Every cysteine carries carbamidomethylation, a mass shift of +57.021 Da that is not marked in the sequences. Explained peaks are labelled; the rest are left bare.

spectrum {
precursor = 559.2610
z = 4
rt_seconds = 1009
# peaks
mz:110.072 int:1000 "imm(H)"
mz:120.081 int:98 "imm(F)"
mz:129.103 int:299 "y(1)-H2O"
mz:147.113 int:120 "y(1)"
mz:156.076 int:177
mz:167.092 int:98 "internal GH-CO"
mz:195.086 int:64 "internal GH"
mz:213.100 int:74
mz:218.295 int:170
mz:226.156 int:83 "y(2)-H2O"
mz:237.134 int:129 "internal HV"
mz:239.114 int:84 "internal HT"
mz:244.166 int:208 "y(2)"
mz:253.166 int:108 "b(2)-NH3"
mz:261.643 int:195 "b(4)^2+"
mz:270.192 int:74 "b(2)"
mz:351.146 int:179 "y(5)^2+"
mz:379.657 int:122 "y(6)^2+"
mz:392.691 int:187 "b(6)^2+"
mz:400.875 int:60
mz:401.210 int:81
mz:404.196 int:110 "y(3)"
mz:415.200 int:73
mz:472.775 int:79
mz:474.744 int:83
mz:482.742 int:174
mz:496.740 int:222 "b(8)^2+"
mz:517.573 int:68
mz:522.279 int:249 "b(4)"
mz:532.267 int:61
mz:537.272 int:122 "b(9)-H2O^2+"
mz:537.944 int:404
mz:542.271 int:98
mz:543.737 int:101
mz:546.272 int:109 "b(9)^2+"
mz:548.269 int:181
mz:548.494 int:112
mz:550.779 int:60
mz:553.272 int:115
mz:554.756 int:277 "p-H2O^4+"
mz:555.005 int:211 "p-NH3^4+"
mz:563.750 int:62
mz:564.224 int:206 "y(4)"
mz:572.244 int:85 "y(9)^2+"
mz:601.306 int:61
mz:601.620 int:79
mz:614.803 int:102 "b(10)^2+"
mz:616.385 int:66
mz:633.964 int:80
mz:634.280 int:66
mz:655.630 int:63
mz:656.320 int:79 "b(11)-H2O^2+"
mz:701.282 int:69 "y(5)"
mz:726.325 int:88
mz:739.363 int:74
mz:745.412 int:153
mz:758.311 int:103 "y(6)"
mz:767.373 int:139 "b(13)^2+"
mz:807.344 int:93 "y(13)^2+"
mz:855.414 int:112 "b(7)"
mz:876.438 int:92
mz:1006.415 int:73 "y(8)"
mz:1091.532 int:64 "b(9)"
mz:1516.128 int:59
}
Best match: LRHDVM[Dioxidation]AHVHTFGHCCPK [high]
PTMs: dioxidation on M6
Elemental formula: C94H144N32O26S3
Calculated monoisotopic mass: 2233.0092 Da
Bond coverage: 14 of 17
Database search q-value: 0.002
Source protein: Adenylosuccinate lyase (ADSL, P30566)
Protein positions: 84-101
Neutral mass: 2233.015 Da
Order taken from the database: L1-R2, H3-D4, T11-F12

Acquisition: The sample comes from Homo sapiens. Proteins were proteolysed with trypsin. Mass spectrometer: Q Exactive. Fragmentation method: HCD.